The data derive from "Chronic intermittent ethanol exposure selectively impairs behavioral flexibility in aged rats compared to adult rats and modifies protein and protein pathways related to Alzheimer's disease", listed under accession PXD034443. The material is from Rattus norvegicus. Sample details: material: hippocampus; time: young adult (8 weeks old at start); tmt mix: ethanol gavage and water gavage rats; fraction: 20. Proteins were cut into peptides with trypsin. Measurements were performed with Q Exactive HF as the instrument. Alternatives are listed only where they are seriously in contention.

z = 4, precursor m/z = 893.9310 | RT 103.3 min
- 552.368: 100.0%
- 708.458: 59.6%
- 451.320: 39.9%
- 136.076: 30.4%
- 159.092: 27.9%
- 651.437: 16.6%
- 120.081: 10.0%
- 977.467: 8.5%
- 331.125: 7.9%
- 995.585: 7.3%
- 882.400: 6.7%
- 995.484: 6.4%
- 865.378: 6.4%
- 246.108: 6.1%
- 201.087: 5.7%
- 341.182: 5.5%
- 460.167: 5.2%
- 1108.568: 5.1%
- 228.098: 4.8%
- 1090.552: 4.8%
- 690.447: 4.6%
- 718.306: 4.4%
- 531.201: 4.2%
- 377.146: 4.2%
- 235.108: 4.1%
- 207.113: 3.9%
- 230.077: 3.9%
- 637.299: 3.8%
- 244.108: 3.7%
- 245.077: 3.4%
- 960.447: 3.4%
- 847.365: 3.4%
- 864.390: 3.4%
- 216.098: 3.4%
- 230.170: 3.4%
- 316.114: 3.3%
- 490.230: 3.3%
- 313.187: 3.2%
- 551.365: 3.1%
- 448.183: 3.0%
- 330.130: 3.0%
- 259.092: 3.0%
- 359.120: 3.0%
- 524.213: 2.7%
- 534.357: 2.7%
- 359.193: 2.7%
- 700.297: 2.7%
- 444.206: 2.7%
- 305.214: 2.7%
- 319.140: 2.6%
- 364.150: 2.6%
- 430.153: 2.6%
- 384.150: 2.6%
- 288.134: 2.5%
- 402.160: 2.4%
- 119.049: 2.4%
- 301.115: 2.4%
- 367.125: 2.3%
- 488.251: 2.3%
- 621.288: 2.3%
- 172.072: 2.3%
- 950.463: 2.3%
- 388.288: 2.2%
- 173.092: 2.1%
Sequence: SGTIFDNFLITNDEAYAEEFGNETWGVTK(+304.21) (high, 90%)
PTMs: a TMTpro tag on K29
Chemical formula: C155[13C]7H235N35[15N]2O54
Calculated mass: 3571.6956 Da
Share of listed intensity explained: 92%
Cleavages seen: 11 of 28
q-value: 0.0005
Observed mass: 3571.695 Da
Stretches of unproven order: S1-T3, F5-D6, N7-F8, T11-E23, T24-W25
Fragment matches:
* 552.368 = y2
* 708.458 = y4
* 451.320 = y1
* 136.076 = Y immonium
* 159.092 = W immonium
* 651.437 = y3
* 120.081 = F immonium
* 977.467 = b9-H2O
* 331.125 = int(TND)
* 995.585 = y6
* 882.400 = b8
* 995.484 = b9
* 865.378 = b8-NH3
* 246.108 = b3
* 201.087 = int(EA)
* 341.182 = b4-H2O
* 460.167 = int(TNDE)
* 1108.568 = b10
* 228.098 = b3-H2O
* 1090.552 = b10-H2O
* 690.447 = y4-H2O
* 718.306 = b7-NH3
* 377.146 = int(FDN)
* 235.108 = int(AY)
* 207.113 = int(AY-CO)
* 230.077 = int(DN)
* 244.108 = int(WG)
* 245.077 = int(DE)
* 864.390 = b8-H2O
* 216.098 = int(TN)
* 316.114 = int(DEA)
* 490.230 = int(IFDN)
* 448.183 = int(EFGN)
* 330.130 = int(AEE)
* 259.092 = int(EE)
* 359.120 = int(NDE)
* 524.213 = int(FDNF)
* 534.357 = y2-H2O
* 359.193 = b4
* 444.206 = int(ITND)
* 305.214 = intact tag
* 319.140 = int(FGN)
* 364.150 = int(EAY)
* 288.134 = int(TW)
* 402.160 = int(GNET)
* 301.115 = int(GNE)
* 488.251 = b5-H2O
* 621.288 = b6
* 172.072 = int(GN)
* 173.092 = int(EA-CO)